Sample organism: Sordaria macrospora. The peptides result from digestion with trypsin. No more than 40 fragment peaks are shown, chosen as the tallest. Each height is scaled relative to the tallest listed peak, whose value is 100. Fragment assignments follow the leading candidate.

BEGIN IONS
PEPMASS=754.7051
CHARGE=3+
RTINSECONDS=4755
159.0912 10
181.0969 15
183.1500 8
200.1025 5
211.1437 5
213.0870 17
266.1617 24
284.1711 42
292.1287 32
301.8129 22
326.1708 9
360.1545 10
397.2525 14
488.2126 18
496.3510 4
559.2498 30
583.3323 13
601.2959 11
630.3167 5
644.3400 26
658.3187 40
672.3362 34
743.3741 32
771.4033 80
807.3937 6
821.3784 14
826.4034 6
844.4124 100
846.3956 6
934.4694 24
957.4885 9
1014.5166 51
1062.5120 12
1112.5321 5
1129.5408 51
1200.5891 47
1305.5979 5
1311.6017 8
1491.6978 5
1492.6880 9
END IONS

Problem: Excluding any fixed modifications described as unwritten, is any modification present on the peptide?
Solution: Yes: carbamidomethylation on C15.

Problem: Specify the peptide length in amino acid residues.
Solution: 19 residues.

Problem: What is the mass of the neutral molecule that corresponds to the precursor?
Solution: Subtract 1.00728 from the m/z and multiply the result by 3: 2261.093 Da.

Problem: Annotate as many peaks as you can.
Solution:
mz,ion
284.1711,y2 +HK
397.2525,y3 +I
583.3323,y4 +W
743.3741,y5 +C[Carbamidomethyl]
844.4124,y6 +T
957.4885,y7 +I
1014.5166,y8 +G
1129.5408,y9 +D
1200.5891,y10 +A
1491.6978,y12 +YQ
211.1437,b2 +LP
326.1708,b3 +D
601.2959,b5 +FQ
672.3362,b6 +A
771.4033,b7 +V
934.4694,b8 +Y
1062.5120,b9 +Q
1305.5979,b12 +ADG
266.1617,y2-18
826.4034,y6-18
1112.5321,y9-17
1311.6017,y11-17
183.1500,a2
644.3400,a6
200.1025,int QA
213.0870,int PD
292.1287,int YQ
360.1545,int PDF
488.2126,int PDFQ
559.2498,int PDFQA
658.3187,int PDFQAV
159.0912,immonium W

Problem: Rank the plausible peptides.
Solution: LPDFQAVYQADGITC[Carbamidomethyl]WIHK (99%)

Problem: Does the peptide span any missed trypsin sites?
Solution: No.